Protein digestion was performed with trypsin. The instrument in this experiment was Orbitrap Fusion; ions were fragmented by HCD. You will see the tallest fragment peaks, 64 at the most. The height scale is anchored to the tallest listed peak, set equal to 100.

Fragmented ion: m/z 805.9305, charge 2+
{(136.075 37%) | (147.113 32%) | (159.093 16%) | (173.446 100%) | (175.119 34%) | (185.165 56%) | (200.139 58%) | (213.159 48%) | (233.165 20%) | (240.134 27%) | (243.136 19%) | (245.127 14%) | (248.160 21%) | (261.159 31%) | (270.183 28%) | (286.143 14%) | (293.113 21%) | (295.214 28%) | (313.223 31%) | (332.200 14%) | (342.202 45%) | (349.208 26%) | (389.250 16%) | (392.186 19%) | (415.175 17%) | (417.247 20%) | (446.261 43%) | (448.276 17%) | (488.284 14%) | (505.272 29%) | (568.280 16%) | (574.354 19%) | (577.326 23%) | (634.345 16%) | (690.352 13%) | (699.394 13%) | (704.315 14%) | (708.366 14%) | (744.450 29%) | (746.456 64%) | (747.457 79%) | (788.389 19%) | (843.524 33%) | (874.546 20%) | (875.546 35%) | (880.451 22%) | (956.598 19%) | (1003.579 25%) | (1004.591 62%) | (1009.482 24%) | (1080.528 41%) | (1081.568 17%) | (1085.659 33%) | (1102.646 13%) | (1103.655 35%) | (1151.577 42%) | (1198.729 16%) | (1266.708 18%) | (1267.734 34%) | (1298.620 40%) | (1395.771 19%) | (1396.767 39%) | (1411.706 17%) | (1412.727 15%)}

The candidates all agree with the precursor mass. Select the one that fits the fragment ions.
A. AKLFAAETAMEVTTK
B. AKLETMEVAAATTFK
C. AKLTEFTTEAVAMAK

Pick A, AKLFAAETAMEVTTK.

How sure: 0.99
Explained peaks:
200.14,b2
1151.58,y11
1080.53,y10
1298.62,y12
147.11,y1
313.22,b3
295.21,b3-H2O
349.21,y3
1009.48,y9
577.33,y5
880.45,y8
248.16,y2
448.28,y4
1411.71,y13
708.37,y6
690.35,y6-H2O